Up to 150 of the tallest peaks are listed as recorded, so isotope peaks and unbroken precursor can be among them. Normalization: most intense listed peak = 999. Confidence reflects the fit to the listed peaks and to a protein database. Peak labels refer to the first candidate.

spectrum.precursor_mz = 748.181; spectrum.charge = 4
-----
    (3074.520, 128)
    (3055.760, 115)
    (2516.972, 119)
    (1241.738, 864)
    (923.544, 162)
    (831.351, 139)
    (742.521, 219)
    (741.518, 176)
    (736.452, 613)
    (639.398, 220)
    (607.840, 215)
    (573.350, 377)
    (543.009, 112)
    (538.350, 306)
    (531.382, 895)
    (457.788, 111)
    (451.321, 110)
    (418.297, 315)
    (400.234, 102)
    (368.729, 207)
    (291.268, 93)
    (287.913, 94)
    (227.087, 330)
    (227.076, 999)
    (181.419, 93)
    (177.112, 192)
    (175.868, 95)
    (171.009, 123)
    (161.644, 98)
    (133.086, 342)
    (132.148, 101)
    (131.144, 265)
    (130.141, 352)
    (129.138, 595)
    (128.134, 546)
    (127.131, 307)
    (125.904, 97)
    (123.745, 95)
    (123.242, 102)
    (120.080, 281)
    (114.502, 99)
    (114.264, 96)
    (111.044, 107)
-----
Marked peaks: 120.08 [immonium F] | 127.13 [tag reporter] | 128.13 [tag reporter] | 129.14 [tag reporter] | 130.14 [tag reporter] | 131.14 [tag reporter] | 132.15 [tag reporter] | 368.73 [y4²⁺] | 418.30 [b1] | 451.32 [y1] | 531.38 [b2] | 538.35 [y2] | 639.40 [y3] | 736.45 [y4] | 741.52 [b4] | 1241.74 [y9]
Best candidate: (+304.21)-LLPIDGANDLFFQPPPLTPTSK(+304.21) [90%]
Modified residues: a TMTpro tag on the N-terminus and a TMTpro tag on K22 | Elemental formula: C128[13C]14H223N27[15N]4O38 | Calculated mass: 2988.6821 Da | Backbone bonds with an ion: 8 of 21 | Measured neutral mass: 2988.695 Da | Order taken from the database: P3-I4, D5-Q13, P14-T18

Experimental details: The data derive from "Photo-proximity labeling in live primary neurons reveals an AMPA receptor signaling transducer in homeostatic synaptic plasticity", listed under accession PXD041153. Taxonomy: Rattus norvegicus. Sample details: material: primary neurons. The peptides result from digestion with trypsin. The instrument was Orbitrap Exploris 480. These are deconvoluted peaks, so an ion of higher charge, the precursor included, can appear at its 1+ m/z.